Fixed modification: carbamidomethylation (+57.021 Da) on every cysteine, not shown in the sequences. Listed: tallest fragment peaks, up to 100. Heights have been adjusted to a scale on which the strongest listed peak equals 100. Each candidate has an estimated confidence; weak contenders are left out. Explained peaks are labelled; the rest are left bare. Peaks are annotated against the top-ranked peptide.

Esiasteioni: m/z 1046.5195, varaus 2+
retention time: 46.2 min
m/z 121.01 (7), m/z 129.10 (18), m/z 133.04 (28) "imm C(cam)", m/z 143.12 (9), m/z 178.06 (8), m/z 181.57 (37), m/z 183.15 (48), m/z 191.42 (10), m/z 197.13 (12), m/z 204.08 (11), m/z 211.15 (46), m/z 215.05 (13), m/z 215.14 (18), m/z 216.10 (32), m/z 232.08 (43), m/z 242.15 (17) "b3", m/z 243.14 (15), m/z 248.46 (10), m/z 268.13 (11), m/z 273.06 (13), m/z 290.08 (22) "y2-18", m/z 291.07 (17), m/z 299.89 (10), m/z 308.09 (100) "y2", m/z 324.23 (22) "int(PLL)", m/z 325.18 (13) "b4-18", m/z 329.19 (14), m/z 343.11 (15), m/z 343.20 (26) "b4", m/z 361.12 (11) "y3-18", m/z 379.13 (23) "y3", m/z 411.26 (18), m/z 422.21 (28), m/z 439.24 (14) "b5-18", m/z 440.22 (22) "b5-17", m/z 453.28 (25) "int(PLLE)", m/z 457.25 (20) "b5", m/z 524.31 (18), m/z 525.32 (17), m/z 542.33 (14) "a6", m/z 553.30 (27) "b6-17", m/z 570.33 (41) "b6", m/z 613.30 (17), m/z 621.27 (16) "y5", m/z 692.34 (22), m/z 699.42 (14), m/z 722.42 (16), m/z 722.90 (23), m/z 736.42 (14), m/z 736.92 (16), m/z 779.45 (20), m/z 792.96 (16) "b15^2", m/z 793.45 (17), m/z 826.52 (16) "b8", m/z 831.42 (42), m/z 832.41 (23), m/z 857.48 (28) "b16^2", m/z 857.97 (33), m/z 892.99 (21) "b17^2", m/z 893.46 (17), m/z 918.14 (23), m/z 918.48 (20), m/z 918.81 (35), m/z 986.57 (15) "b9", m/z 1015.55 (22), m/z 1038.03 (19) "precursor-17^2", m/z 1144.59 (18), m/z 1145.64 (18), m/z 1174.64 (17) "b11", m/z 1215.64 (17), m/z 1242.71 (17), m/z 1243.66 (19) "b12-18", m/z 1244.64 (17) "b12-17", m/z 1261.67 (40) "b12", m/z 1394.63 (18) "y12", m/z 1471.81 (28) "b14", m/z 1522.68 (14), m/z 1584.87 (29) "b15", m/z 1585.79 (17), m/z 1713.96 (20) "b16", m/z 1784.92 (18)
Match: AGITNLKKCSTSPLLEACE
Certainty: 0.99
Competing matches: none in contention
Modifications: only the fixed ones; Calculated monoisotopic mass: 2091.0340 Da; Error: -4.6 ppm; Matched intensity: 43%; Bond coverage: 13 of 18; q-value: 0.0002; Neutral mass: 2091.024 Da

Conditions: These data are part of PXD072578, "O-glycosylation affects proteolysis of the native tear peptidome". Biological source: Homo sapiens. Sample conditions: material: tear fluid; extract: endogenous peptides (10 kDa filtrate). The peptides were not produced by a protease digestion step. The instrument was Orbitrap Eclipse, and the fragmentation method was HCD.